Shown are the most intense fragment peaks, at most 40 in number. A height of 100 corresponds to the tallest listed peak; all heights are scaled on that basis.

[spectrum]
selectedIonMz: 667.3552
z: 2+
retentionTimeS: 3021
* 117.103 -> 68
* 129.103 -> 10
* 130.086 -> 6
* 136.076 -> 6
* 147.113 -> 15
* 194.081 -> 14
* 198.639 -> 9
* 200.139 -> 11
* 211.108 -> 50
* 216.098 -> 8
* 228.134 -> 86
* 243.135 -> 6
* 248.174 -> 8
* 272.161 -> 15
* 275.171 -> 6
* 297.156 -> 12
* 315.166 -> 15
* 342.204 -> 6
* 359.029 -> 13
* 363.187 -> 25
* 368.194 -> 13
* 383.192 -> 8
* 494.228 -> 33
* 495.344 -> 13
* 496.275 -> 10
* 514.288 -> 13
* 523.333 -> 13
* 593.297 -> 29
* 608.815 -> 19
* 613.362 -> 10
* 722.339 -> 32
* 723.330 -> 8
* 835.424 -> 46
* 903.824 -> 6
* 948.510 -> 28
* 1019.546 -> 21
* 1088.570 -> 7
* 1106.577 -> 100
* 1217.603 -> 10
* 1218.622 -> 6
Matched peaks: [(147.11, "y1 +K"), (363.19, "y3 +SE"), (494.23, "y4 +M"), (593.30, "y5 +V"), (722.34, "y6 +E"), (835.42, "y7 +L"), (948.51, "y8 +L"), (1019.55, "y9 +A"), (1106.58, "y10 +S"), (228.13, "b2 +VQ"), (315.17, "b3 +S"), (129.10, "y1-H2O"), (130.09, "y1-NH3"), (1088.57, "y10-H2O"), (1217.60, "y11-NH3"), (608.82, "y11-H2O++"), (211.11, "b2-NH3"), (297.16, "b3-H2O"), (368.19, "b4-H2O"), (200.14, "a2"), (216.10, "internal QS"), (243.14, "internal LE"), (272.16, "internal SAL"), (342.20, "internal LEV")]
Match: VQSALLEVMSEK, near certain, 99%
Formula: C57H100N14O20S | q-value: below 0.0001 | Taxon: Frankia alni | Measured neutral mass: 1332.696 Da | Order not shown by the fragments: V1-Q2, S10-E11

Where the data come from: The origin of the sample is Frankia alni ACN14a. Experimental condition: strain: ACN14a. Enzyme: trypsin. Mass spectrometer: Q Exactive.